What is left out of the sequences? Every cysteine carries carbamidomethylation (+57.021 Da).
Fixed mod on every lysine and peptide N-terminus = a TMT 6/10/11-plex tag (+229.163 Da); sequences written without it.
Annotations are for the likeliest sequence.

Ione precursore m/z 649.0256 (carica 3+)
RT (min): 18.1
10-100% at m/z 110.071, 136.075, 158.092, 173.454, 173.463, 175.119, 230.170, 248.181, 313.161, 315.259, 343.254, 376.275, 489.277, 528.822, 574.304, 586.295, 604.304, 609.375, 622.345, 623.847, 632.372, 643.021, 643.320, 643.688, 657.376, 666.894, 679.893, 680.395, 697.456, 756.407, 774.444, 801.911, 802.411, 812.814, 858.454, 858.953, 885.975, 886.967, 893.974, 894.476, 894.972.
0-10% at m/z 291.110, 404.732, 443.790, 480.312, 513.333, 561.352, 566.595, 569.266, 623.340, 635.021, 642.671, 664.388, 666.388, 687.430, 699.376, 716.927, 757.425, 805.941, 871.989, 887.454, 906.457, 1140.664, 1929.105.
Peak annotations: [(175.12, "y1"), (586.30, "y5"), (699.38, "y6"), (528.82, "y7²⁺"), (657.38, "y9²⁺"), (801.91, "y11²⁺"), (343.25, "b1"), (623.85, "b6²⁺"), (680.40, "b7²⁺"), (757.43, "b9²⁺"), (885.98, "b11²⁺"), (158.09, "y1-NH3"), (569.27, "y5-NH3"), (315.26, "a1"), (643.02, "precursor-H2O³⁺"), (230.17, "intact tag"), (802.41, "y11²⁺ M+1")]
Leading candidate: LCEQEKLPGQER
P(correct): 99%
Mods: only the fixed ones | Calculated monoisotopic mass: 1944.0504 Da | Mass error: +2.3 ppm | Matched intensity: 29% | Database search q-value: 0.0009 | Precursor neutral mass: 1944.055 Da | Residues the ladder does not order: C2-E3, Q4-E5, P8-G9, Q10-E11

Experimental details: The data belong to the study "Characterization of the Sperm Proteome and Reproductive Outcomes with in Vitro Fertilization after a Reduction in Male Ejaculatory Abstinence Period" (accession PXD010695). The sample under study is from Homo sapiens. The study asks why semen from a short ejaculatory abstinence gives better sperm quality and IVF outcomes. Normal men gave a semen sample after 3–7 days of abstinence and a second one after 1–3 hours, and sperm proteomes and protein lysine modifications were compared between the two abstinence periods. Conditions of this sample: material: sperm from semen; clinical group: normal. The proteins were cleaved with trypsin. The spectra come from Orbitrap Fusion, and fragmentation was by HCD.